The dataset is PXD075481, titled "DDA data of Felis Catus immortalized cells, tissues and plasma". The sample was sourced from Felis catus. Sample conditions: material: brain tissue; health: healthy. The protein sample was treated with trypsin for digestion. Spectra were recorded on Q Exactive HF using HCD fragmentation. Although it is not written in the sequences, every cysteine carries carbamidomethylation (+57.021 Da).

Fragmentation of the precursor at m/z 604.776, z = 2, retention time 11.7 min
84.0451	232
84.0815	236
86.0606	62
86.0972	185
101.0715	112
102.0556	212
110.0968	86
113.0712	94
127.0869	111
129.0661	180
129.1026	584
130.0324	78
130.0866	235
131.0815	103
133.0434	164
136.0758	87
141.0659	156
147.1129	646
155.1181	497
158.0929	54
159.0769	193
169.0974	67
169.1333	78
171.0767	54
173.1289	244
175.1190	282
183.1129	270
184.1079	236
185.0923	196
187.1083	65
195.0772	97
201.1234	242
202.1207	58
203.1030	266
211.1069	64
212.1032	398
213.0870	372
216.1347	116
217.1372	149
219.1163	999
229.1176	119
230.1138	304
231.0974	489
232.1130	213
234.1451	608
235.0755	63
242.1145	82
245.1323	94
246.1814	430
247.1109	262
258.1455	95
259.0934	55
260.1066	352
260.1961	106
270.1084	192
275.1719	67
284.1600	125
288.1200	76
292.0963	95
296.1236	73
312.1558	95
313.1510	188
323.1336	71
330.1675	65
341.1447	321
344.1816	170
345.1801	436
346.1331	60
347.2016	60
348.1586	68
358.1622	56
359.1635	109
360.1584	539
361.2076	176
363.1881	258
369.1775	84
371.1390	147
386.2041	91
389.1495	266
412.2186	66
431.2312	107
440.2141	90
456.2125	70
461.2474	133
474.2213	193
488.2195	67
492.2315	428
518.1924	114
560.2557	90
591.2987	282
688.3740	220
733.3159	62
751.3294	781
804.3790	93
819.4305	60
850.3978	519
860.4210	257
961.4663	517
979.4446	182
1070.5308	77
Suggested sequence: AGTEVCVEESK 99%
Theoretical neutral mass: 1207.5391 Da; Matched intensity: 44%; Backbone bonds with an ion: 9 of 10; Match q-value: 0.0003; Protein: Mitochondrial proton/calcium exchanger protein (LETM1, A0ABI7YK53); Protein positions: 592-602; Order not fixed by the main ion series: A1-G2
Annotated peaks: Imm-E-H2O (84.05), Imm-K-NH3 (84.08), a2 (101.07), Imm-E (102.06), b2 (129.07), y1-H2O (129.10), y1-NH3 (130.09), Imm-C(cam) (133.04), y1 (147.11), a3 (202.12), b3-H2O (212.10), y2-H2O (216.13), b3 (230.11), y2 (234.15), internal GTE-H2O (270.11), internal GTE (288.12), internal TEV-H2O (312.16), internal TEV (330.17), b4-H2O (341.14), y3-H2O (345.18), internal VEE (358.16), y3 (363.19), internal EVC-H2O (371.14), internal EVC (389.15), b5-H2O (440.21), y4-H2O (474.22), internal EVCV (488.22), y4 (492.23), internal CVEE (518.19), y10-H2O(2+) (560.26), y5 (591.30), y6-H2O (733.32), y6 (751.33), y7 (850.40), y8 (979.44)
Apparently also in the isolation window: M(ox)VTGDNINTAR (2+), giving y1 (175.12), b2 (247.11), y3 (347.20), b3 (348.16), y4 (461.25), y6 (688.37), y8 (860.42), y9 (961.47)